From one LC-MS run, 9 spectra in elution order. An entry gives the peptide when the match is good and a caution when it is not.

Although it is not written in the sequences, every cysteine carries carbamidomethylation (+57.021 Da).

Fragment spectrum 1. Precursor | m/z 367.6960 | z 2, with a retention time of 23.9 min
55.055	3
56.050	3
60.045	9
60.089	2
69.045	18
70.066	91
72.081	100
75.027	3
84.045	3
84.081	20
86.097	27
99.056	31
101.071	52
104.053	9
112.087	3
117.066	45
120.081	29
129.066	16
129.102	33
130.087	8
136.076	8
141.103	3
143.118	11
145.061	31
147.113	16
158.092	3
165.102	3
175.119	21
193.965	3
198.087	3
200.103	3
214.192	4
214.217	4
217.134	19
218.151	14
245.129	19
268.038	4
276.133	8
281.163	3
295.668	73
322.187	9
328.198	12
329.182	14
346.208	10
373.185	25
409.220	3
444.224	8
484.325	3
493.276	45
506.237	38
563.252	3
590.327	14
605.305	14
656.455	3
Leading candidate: GSPFQAK (very likely)
Ions assigned:
mz,ion
70.066,immonium P
295.668,y5^2+
101.071,immonium Q
493.276,y4
117.066,a2
129.102,y1-H2O
145.061,b2
120.081,immonium F
373.185,int PFQ
84.081,immonium K-NH3
217.134,int PF-CO
245.129,int PF
147.113,y1
329.182,y3-NH3
218.151,y2
590.327,y5
328.198,y3-H2O
346.208,y3
60.045,immonium S
130.087,y1-NH3
444.224,int PFQA
276.133,int FQ
84.045,immonium Q-NH3
200.103,int QA

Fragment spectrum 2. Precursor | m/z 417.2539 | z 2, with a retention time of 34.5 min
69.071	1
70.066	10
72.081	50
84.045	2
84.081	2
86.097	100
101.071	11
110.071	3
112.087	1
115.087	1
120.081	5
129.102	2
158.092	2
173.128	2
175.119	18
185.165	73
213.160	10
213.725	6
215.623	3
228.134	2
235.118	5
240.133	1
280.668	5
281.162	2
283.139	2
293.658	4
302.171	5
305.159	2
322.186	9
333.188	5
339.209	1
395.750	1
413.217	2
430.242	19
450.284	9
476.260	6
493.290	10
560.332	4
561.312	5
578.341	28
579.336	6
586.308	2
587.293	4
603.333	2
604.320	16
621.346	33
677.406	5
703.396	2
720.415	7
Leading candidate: IVKGNFR (long shot); or LVKGNFR (long shot)
These differ only by I and L, which have the same mass.
Ions assigned for the leading candidate:
mz,ion
86.097,immonium L/I
185.165,a2
72.081,immonium V
621.346,y5
175.119,y1
604.320,y5-NH3
213.160,b2
322.186,y2
720.415,y6
120.081,immonium F
158.092,y1-NH3
84.081,immonium K-NH3
305.159,y2-NH3
112.087,immonium R-NH3

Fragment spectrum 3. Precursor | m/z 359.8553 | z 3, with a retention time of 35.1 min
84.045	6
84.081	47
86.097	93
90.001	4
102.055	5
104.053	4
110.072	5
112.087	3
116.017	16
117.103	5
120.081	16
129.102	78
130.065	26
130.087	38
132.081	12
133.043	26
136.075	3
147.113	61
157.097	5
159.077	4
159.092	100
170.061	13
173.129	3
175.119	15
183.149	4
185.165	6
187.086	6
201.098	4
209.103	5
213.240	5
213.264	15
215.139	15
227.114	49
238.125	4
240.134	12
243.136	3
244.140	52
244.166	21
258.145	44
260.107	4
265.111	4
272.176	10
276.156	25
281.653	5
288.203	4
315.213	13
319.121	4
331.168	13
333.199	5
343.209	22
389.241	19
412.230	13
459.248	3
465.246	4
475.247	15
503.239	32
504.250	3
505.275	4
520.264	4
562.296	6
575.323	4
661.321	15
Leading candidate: SRVCWLEK (very likely)
Ions assigned:
mz,ion
159.092,immonium W
86.097,immonium L/I
129.102,y1-H2O
147.113,y1
244.140,b2
227.114,b2-NH3
84.081,immonium K-NH3
258.145,y2-H2O
130.087,y1-NH3
503.239,b4
133.043,immonium C(cam)
276.156,y2
343.209,b3
389.241,y3
475.247,a4
215.139,int LE-CO
315.213,a3
84.045,immonium E-H2O
102.055,immonium E
260.107,int VC
575.323,y4
112.087,immonium R-NH3
243.136,int LE

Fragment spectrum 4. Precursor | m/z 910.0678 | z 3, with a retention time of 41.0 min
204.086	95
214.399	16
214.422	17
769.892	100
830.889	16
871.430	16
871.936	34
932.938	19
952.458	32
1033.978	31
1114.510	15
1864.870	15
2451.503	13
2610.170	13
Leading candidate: no confident match

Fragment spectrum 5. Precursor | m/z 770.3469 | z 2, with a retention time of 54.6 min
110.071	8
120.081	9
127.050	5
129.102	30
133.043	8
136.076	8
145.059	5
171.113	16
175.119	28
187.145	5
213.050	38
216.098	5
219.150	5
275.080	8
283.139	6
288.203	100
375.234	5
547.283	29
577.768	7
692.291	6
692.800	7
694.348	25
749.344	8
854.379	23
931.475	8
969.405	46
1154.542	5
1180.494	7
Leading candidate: unidentified

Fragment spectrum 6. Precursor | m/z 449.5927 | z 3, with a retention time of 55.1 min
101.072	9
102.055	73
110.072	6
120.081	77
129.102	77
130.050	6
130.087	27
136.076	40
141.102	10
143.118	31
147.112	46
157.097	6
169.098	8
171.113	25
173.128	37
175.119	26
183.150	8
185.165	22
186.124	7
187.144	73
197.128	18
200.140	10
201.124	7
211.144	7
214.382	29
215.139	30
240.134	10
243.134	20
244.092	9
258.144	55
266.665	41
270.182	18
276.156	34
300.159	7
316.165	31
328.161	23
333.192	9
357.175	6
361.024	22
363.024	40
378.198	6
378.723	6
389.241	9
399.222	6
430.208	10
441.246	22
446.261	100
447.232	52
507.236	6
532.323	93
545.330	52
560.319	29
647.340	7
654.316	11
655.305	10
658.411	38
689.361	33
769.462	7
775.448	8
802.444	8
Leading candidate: unassigned

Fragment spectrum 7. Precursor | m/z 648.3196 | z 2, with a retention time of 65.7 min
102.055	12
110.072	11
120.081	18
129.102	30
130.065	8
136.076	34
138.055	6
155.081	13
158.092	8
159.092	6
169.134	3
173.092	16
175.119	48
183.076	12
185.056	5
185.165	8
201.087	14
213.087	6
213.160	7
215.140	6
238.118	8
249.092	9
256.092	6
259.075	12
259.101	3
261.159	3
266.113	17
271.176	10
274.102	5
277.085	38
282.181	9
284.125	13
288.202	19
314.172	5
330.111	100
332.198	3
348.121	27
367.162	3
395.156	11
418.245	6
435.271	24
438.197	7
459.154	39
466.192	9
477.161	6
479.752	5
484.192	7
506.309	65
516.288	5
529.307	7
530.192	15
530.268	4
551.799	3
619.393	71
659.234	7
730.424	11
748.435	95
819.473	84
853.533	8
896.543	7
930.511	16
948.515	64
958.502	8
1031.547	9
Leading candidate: unknown

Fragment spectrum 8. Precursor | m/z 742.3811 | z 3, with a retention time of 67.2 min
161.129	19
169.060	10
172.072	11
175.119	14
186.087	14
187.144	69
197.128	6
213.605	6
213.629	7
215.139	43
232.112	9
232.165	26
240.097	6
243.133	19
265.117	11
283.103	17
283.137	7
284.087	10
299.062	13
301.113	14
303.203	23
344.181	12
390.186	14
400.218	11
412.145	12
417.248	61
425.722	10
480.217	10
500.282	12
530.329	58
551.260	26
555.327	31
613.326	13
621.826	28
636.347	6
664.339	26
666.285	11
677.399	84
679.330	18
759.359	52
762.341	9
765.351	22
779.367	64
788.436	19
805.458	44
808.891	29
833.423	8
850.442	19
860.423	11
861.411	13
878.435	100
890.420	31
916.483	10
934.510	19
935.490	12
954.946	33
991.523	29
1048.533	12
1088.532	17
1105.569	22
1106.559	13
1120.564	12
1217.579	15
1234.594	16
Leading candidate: unidentified

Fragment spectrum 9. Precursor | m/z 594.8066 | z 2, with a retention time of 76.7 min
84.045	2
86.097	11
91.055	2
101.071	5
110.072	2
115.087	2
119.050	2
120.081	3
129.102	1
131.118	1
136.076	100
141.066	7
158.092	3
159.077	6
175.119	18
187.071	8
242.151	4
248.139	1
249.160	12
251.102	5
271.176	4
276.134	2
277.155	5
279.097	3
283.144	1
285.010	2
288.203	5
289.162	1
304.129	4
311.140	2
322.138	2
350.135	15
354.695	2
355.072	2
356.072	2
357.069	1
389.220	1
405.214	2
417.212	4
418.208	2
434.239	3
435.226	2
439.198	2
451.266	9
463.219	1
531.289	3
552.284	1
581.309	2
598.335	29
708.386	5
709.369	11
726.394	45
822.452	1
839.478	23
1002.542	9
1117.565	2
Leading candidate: unknown

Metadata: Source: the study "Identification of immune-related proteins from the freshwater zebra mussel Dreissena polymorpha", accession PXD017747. Organism: Dreissena polymorpha. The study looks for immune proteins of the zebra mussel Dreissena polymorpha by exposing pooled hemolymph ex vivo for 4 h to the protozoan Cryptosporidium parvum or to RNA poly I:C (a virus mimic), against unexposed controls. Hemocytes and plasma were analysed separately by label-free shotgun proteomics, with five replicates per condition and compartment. The proteins underwent trypsin digestion. The spectra were recorded on Q Exactive HF.